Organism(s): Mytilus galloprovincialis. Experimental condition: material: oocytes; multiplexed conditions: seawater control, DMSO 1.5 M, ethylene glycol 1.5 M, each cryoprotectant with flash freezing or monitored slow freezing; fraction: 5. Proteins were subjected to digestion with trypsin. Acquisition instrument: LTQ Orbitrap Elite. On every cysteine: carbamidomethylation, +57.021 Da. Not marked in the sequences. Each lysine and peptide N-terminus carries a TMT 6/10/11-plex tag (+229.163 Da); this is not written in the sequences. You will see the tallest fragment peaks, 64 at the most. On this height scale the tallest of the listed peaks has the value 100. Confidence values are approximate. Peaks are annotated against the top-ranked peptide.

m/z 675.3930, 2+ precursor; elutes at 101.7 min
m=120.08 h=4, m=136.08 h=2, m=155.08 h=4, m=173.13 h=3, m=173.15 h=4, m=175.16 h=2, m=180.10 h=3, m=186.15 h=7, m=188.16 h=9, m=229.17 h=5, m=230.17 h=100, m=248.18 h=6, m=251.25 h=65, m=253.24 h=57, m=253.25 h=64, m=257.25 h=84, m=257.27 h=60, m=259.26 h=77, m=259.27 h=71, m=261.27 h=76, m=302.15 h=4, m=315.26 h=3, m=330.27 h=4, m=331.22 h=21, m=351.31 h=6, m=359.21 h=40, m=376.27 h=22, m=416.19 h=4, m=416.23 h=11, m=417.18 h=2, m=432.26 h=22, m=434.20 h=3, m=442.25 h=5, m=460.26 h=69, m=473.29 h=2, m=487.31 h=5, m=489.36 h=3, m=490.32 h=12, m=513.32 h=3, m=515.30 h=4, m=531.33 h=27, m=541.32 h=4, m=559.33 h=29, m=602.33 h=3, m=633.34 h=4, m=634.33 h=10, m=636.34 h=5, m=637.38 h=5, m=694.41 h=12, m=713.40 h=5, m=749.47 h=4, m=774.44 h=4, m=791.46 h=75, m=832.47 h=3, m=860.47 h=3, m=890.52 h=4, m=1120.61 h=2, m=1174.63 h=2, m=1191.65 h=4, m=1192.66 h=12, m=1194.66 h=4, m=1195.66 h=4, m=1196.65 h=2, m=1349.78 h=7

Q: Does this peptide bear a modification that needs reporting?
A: No.

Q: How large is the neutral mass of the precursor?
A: By the relation M = (m/z − 1.00728) × 2, M is 1348.771 Da.

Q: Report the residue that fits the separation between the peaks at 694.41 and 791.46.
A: Peak-to-peak difference 97.05; matches proline (P), residue mass 97.05.

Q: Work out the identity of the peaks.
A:
ion	m/z
y1	376.27
y2	490.32
y3	637.38
y4	694.41
y5	791.46
b1	359.21
b2	460.26
b3	559.33
b5	713.40
b6	860.47
y2-NH3	473.29
y5-NH3	774.44
b2-H2O	442.25
b3-H2O	541.32
a1	331.22
a2	432.26
a3	531.33
a6	832.47
precursor	1349.78
int PGF	302.15
int PGFN	416.19
F immonium	120.08
cleaved tag	230.17

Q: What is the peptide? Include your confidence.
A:
1. ETVPGFNK - 99%

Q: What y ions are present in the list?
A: y1, y2, y3, y4 and y5.

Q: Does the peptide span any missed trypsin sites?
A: None present.